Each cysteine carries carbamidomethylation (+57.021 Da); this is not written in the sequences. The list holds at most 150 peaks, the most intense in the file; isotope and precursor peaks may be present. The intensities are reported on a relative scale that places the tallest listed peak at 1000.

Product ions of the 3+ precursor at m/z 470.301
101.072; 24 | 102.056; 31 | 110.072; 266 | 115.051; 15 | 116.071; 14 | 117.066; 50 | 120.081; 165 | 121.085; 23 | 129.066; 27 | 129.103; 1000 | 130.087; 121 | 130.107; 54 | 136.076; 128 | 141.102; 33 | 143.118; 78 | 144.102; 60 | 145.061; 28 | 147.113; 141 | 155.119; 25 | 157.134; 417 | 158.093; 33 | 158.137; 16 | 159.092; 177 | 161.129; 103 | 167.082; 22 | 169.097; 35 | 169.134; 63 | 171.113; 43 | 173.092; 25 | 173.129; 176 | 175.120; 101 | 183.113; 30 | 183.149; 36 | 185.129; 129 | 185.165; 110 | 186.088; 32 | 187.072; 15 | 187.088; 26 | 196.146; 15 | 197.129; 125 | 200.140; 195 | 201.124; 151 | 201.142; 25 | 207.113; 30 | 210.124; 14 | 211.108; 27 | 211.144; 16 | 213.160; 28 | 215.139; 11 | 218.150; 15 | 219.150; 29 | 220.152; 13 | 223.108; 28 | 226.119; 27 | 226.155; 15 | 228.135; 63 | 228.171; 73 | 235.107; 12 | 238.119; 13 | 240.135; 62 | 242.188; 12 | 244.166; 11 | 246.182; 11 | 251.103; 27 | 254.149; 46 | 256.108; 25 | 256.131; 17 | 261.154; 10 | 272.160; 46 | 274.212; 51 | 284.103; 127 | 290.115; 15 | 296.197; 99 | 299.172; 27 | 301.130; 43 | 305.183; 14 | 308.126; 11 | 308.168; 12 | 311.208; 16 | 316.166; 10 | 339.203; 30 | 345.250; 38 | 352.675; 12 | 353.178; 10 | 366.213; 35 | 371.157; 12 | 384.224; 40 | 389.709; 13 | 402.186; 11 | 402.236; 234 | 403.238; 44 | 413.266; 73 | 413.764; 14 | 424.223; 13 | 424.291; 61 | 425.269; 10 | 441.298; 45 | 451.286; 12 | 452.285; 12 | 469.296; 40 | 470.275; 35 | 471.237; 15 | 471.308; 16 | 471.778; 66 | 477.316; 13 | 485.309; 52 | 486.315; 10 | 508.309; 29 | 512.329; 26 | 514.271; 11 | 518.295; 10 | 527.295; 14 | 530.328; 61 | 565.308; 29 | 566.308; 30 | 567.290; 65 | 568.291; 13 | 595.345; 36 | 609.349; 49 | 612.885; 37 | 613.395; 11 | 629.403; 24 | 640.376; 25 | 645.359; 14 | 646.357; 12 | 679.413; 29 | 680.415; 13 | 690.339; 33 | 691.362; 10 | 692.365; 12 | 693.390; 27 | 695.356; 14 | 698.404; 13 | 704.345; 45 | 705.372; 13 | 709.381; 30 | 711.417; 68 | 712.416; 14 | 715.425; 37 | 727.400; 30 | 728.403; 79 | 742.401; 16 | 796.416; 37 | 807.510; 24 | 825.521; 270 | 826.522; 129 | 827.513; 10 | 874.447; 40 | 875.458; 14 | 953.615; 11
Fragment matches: 129.103 is y1-H2O+ | 157.134 is a2+ | 825.521 is y8+ | 402.236 is y4+ | 200.140 is y2-H2O+ | 201.124 is y2-NH3+ | 147.113 is y1+ | 185.129 is b2+ | 826.522 is y8+ M+1 | 130.087 is y1-NH3+ | 296.197 is internal PVV | 413.266 is y8++ | 424.291 is internal KPVV | 530.328 is y5+ | 130.107 is y1-H2O+ M+1 | 254.149 is b3-H2O+ | 272.160 is b3+ | 403.238 is y4+ M+1 | 384.224 is y4-H2O+ | 612.885 is y12++ | 201.142 is y2-H2O+ M+1 | 629.403 is y6+ | 807.510 is y8-H2O+ | 256.131 is internal PSA | 158.137 is a2+ M+1 | 218.150 is y2+ | 305.183 is y3+ | 413.764 is y8++ M+1 | 238.119 is internal PSA-H2O | 477.316 is y9++ | 244.166 is a3+ | 953.615 is y9+
Sequence: ALSLAKPVVKPSAK (near certain)
PTMs: none
Chemical formula: C65H117N17O17
Calculated monoisotopic mass: 1407.8813 Da
Share of listed intensity explained: 45%
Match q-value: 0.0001
From protein: Small-subunit processome Utp12 domain-containing protein (NCU08421, Q7SBY7)
Protein positions: 7-20
Organism: Neurospora crassa
Order taken from the database: A1-L2, L4-A5, P7-V8

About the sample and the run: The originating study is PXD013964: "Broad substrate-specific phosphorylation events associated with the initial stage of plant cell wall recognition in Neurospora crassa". The sample derives from Neurospora crassa. Recorded for this sample: strain: FGSC 2489; genotype: wild type; medium: Vogel's salts, pre-grown on 2% sucrose; treatment: cellobiose; dose: 0.5%; time: 2 minute. Enzymatic digestion was performed using trypsin. Analysis was carried out on Q Exactive.